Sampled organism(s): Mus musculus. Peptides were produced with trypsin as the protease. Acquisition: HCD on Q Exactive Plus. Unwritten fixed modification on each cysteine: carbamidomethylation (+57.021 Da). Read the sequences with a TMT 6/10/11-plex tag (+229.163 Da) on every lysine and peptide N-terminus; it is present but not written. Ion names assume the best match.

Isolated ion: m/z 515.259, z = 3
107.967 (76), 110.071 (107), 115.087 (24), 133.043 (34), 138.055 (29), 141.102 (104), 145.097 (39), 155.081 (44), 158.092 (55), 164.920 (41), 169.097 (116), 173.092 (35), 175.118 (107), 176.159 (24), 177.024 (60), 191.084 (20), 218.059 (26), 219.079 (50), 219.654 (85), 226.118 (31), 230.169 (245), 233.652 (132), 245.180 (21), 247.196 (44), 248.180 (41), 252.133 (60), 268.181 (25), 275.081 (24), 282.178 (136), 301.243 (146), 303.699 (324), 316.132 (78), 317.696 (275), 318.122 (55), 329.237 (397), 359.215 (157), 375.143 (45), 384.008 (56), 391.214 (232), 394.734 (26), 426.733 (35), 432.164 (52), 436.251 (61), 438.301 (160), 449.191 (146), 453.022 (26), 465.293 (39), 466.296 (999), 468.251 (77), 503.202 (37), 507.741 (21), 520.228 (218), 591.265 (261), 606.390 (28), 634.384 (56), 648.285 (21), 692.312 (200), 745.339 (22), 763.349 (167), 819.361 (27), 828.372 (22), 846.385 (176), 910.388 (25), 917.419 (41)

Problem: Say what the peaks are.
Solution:
- y1, 175.12
- y4, 449.19
- y5, 520.23
- y6, 591.27
- y7, 692.31
- y8, 763.35
- y9, 910.39
- b1, 329.24
- b2, 466.30
- b2^2, 233.65
- b3^2, 282.18
- b4, 634.38
- b4^2, 317.70
- b5^2, 391.21
- b6^2, 426.73
- y1-NH3, 158.09
- y2-NH3, 318.12
- y3-NH3, 375.14
- y4-NH3, 432.16
- y5-NH3, 503.20
- y8-H2O, 745.34
- y9-CH4SO, 846.39
- y10-CH4SO, 917.42
- b7-H2O^2, 468.25
- a1, 301.24
- a2, 438.30
- a4, 606.39
- internal PA-CO, 141.10
- internal AT-CO, 145.10
- internal AT-H2O, 155.08
- internal PA, 169.10
- internal AT, 173.09
- internal AM[Oxidation]-CO, 191.08
- internal GC, 218.06
- internal AM[Oxidation], 219.08
- internal GGC, 275.08
- internal PAM[Oxidation], 316.13
- imm. H, 110.07
- imm. C(cam), 133.04
- intact tag, 230.17

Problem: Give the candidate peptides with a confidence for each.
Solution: VHPAM[Oxidation]ATAAGGCR - secure

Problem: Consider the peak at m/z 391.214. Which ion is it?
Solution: m/z 391.214 is b5^2: the first 5 residues (VHPAM), charge 2+.

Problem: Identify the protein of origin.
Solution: Splicing factor 1 (Sf1, F6SRV1), residues 143 to 155.

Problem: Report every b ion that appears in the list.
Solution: b1, b2, b3, b4, b5 and b6.